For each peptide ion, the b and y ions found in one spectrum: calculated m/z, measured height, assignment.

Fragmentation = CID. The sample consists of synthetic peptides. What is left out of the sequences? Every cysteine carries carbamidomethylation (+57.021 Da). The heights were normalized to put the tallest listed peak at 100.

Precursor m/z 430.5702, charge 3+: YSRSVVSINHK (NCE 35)
147.1128	3	y_1
199.6110	2	y_3++
204.1055	1	b_3++
251.1026	3	b_2
256.1530	5	y_4++
284.1717	6	y_2
297.1557	11	b_5++
299.6690	30	y_5++
346.6899	8	b_6++
349.2032	24	y_6++
390.2060	7	b_7++
398.2146	21	y_3
407.2037	4	b_3
442.2534	3	y_8++
446.7480	1	b_8++
494.2358	6	b_4
511.2987	24	y_4
520.3040	6	y_9++
563.8200	15	y_10++
572.2989	5	b_10++
593.3042	63	b_5
598.3307	100	y_5
692.3726	21	b_6
697.3992	18	y_6
779.4046	7	b_7
796.4676	1	y_7
1006.5316	1	b_9

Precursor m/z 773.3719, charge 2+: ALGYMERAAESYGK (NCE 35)
242.1499	2	b_3
363.1768	1	y_7++
367.1976	16	y_3
405.2133	2	b_4
411.2024	1	b_7++
441.2274	1	y_8++
454.2296	55	y_4
536.2537	1	b_5
571.2690	10	y_10++
583.2722	16	y_5
590.2768	3	b_11++
652.8006	10	y_11++
654.3093	14	y_6
665.2963	3	b_6
681.3113	48	y_12++
700.3192	4	b_13++
725.3464	17	y_7
737.8534	12	y_13++
821.3975	23	b_7
881.4476	20	y_8
892.4346	9	b_8
963.4717	33	b_9
1010.4902	15	y_9
1092.5143	100	b_10
1141.5306	25	y_10
1179.5463	35	b_11
1304.5940	2	y_11
1342.6096	50	b_12
1361.6155	17	y_12
1399.6311	31	b_13

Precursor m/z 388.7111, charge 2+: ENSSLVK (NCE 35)
147.1128	100	y_1
244.0928	6	b_2
246.1812	91	y_2
267.1683	5	y_5++
324.1898	13	y_6++
359.2653	53	y_3
418.1569	10	b_4
446.2973	67	y_4
531.2409	31	b_5
533.3293	61	y_5
630.3093	10	b_6
647.3723	9	y_6